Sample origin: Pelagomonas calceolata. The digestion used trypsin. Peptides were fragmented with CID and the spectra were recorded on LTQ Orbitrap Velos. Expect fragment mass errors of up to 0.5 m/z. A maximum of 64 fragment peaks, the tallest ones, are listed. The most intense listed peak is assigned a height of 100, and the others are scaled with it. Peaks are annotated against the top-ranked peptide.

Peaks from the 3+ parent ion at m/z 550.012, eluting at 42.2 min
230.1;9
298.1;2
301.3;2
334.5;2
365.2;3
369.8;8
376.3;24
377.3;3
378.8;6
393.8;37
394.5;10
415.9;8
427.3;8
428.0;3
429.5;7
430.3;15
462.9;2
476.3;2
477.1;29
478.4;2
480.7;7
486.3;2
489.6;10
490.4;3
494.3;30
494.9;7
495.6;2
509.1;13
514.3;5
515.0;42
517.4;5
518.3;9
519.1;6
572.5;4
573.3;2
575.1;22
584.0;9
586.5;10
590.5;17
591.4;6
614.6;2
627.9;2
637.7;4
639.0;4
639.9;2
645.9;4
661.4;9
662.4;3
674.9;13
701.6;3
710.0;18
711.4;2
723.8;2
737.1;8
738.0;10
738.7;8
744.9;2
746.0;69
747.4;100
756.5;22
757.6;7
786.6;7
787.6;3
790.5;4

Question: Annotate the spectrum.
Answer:
- 376.3: y(1) +K(tmt)
- 477.1: y(2) +T
- 590.5: y(3) +L
- 661.4: y(4) +A
- 790.5: y(5) +E
- 639.0: y(7)^2 +K(tmt)E
- 674.9: y(8)^2 +A
- 301.3: b(1) +(tmt)-A
- 494.3: b(5)^2
- 586.5: b(7)^2 +AL
- 377.3: y(1) isotope
- 591.4: y(3) isotope
- 662.4: y(4) isotope

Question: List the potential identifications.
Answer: (tmt)-AAK(tmt)EEALTK(tmt)
Assignment confidence: high, 99%
Runners-up: n/a

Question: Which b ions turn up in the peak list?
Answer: b1, b5 and b7.